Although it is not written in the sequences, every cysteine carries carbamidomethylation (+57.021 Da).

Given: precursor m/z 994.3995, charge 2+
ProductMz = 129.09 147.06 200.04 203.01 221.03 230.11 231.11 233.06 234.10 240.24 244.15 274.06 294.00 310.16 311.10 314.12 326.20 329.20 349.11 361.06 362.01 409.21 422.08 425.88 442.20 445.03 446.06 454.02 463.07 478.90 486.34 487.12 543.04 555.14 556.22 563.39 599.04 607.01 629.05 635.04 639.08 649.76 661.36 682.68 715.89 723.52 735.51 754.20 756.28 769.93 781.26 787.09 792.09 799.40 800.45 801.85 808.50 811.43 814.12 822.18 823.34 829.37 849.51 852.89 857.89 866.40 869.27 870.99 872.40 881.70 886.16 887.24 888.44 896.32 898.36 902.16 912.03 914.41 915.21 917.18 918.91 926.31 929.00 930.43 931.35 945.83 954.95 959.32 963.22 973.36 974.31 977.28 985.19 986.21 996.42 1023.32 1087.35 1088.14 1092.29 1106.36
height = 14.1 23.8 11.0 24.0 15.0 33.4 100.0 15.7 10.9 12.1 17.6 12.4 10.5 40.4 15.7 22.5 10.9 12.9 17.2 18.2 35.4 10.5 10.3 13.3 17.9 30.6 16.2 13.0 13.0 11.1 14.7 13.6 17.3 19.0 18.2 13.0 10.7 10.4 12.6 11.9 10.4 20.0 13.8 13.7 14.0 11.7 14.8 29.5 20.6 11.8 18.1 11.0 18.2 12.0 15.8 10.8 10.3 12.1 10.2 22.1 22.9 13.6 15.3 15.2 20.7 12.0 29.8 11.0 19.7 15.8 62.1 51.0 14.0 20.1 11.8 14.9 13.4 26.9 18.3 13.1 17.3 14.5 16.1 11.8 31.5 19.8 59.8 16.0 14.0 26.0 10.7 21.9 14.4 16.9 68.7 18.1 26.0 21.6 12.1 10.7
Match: TEMTQYM[Oxidation]NSPSM[Oxidation]NMYK
Estimated probability: 0.90
Alternative assignments: TEMTQYM[Oxidation]NSPSMNM[Oxidation]YK (confidence 0.05)
Mass error: +0.6 ppm
Cleavages seen: 10 of 15
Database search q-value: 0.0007
Precursor neutral mass: 1986.784 Da
Residues the ladder does not order: T1-E2, Q5-Y6, P10-M12, N13-M14
Fragment assignments (first sequence): 147.06 [y1], 310.16 [y2], 555.14 [y4], 886.16 [y7], 973.36 [y8], 1087.35 [y9], 231.11 [b2], 362.01 [b3], 463.07 [b4], 754.20 [b6], 869.27 [y7-NH3], 445.03 [b4-H2O], 203.01 [a2], 974.31 [y8 13C]

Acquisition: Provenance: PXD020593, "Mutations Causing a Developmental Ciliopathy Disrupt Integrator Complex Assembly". Species in the dataset: Drosophila melanogaster and Homo sapiens. Conditions of this sample: strain: S2. Digested with trypsin. Which instrument? Orbitrap Fusion. Expect fragment mass errors of up to 0.5 m/z.